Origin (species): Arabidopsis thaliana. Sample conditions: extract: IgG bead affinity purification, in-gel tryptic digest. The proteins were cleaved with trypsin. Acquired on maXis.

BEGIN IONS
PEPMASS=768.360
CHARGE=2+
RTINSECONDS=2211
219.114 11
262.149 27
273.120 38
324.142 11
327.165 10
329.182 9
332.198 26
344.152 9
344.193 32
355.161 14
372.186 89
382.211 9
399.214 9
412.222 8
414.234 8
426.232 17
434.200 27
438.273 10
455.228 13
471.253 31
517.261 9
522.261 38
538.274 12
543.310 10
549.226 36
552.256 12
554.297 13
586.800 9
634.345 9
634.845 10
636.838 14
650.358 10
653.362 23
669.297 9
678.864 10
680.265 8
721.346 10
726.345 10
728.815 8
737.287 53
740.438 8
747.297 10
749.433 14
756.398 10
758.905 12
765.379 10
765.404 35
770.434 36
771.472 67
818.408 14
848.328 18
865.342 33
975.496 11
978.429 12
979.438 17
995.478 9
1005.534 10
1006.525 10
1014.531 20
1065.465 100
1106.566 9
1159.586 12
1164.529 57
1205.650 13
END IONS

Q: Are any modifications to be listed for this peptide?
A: Yes. To be listed: deamidation on N11.

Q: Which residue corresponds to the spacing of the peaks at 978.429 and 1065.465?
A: With a residue mass of 87.032, serine (S) matches the gap of 87.036.

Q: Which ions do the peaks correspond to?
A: 262.149 y2, 273.120 b3, 329.182 int SIQ, 344.193 a4, 355.161 b4-NH3, 372.186 b4, 434.200 y4, 471.253 b5, 549.226 y5, 653.362 b7-H2O, 680.265 y6, 737.287 y7, 848.328 y8-NH3, 865.342 y8, 978.429 y9, 1065.465 y10, 1164.529 y11

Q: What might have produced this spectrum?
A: SANVVSIQGMN[Deamidated]GDSR (0.99)

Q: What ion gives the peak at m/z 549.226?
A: m/z 549.226 is y5: the last 5 residues (NGDSR), charge 1+.

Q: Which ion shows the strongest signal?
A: m/z 1065.465 is y10: the last 10 residues (SIQGMNGDSR), charge 1+.

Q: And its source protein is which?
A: Protein TOPLESS (TPL, Q94AI7), residues 712 to 726 (shared; other genes: 3).